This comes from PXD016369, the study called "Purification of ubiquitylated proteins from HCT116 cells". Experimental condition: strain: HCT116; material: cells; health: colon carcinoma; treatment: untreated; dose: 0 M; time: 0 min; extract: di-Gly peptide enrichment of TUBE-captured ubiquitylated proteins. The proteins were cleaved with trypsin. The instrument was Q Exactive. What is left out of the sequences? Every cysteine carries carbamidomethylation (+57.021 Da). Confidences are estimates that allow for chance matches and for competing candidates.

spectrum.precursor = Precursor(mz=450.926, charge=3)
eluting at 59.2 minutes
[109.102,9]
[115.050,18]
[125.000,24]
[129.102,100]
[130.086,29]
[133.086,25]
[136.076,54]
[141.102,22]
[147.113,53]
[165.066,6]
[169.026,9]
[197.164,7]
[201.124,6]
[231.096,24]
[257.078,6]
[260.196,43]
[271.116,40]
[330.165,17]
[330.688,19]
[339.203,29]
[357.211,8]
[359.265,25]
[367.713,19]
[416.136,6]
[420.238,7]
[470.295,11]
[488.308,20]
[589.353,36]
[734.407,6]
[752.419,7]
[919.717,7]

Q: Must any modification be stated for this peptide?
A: Yes, it carries a diglycine remnant of ubiquitin on K4.

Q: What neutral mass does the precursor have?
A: 1349.756 Da, obtained as 3 × (m/z − 1.00728).

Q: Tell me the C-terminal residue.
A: Lysine (K)

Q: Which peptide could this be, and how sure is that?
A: KIDK[GG]YTEVLK, probability 85%; alternatively K[GG]IDKYTEVLK, probability 15%
The fragments leave the site open.

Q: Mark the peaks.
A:
mz,ion
129.102,y1-H2O
130.086,y1-NH3
136.076,immonium Y
147.113,y1
231.096,internal-TE
260.196,y2
330.165,internal-TEV
339.203,b3-H2O
357.211,b3
359.265,y3
470.295,y4-H2O
488.308,y4
589.353,y5
734.407,y6-H2O
752.419,y6

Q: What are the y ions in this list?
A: y1, y2, y3, y4, y5 and y6.

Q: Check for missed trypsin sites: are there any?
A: The sequence shows 1: after K1.

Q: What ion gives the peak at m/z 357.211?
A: m/z 357.211 is due to b3, that is, the first 3 residues (KID), charge 1+.